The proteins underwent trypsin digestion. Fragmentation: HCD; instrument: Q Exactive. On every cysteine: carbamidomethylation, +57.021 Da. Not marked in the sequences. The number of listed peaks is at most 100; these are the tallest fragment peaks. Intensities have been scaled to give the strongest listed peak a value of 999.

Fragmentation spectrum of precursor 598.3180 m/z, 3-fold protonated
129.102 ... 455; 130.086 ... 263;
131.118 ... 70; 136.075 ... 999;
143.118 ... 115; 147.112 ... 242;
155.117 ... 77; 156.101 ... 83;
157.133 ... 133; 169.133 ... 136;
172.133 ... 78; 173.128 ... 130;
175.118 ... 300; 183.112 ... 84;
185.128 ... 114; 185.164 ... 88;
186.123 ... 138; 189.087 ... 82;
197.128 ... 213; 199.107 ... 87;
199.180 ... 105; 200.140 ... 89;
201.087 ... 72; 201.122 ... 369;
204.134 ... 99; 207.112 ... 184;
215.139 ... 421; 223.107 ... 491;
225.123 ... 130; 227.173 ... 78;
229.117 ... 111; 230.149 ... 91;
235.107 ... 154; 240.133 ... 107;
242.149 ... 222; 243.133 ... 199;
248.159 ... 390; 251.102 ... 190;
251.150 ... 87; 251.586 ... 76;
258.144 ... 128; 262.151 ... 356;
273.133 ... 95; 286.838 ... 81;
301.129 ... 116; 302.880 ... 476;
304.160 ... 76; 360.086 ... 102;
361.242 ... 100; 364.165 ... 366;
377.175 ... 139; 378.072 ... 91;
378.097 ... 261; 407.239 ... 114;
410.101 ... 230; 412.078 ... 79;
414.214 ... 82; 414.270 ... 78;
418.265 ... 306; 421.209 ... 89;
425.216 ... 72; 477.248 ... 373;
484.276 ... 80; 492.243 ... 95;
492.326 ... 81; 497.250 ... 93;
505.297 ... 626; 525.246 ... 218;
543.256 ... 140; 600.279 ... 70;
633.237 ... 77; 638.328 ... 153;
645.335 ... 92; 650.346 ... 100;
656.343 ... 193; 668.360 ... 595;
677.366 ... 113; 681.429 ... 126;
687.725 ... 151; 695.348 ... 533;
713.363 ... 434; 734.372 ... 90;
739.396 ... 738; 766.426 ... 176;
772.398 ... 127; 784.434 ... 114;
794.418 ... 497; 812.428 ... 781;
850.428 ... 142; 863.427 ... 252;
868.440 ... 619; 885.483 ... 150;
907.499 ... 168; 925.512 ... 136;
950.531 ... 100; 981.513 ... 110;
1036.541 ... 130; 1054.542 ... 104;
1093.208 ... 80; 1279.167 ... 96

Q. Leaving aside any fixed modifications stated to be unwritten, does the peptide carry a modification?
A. Yes, deamidation on Q1.

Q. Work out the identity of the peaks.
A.
| m/z | ion |
|---|---|
| 147.112 | y1 +K |
| 248.159 | y2 +T |
| 361.242 | y3 +L |
| 418.265 | y4 +G |
| 505.297 | y5 +S |
| 668.360 | y6 +Y |
| 739.396 | y7 +A |
| 868.440 | y8 +E |
| 243.133 | b2 +Q[+0.9840]L |
| 543.256 | b4 +YH |
| 656.343 | b5 +L |
| 713.363 | b6 +G |
| 812.428 | b7 +V |
| 925.512 | b8 +I |
| 129.102 | y1-H2O |
| 130.086 | y1-NH3 |
| 230.149 | y2-H2O |
| 201.122 | y4-NH3(2+) |
| 650.346 | y6-H2O |
| 850.428 | y8-H2O |
| 225.123 | b2-H2O |
| 525.246 | b4-H2O |
| 638.328 | b5-H2O |
| 695.348 | b6-H2O |
| 794.418 | b7-H2O |
| 907.499 | b8-H2O |
| 1036.541 | b9-H2O |
| 215.139 | a2 |
| 784.434 | a7 |
| 201.087 | int(EA) |
| 207.112 | int(AY-CO) |
| 223.107 | int(YS-CO) |
| 235.107 | int(AY) |
| 240.133 | int(SGL-H2O) |
| 251.102 | int(YS) |
| 251.150 | int(HL) |
| 258.144 | int(SGL) |
| 273.133 | int(YH-CO) |
| 301.129 | int(YH) |
| 407.239 | int(HLGV) |
| 414.214 | int(LYH) |
| 421.209 | int(YSGL) |
| 136.075 | Imm-Y |

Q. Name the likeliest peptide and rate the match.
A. Q[+0.9840]LYHLGVIEAYSGLTK
Confidence: very strong, 99%

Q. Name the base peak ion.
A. The ion Imm-Y gives the peak at m/z 136.075; it corresponds to the immonium ion of tyrosine.

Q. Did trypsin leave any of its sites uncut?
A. It has none.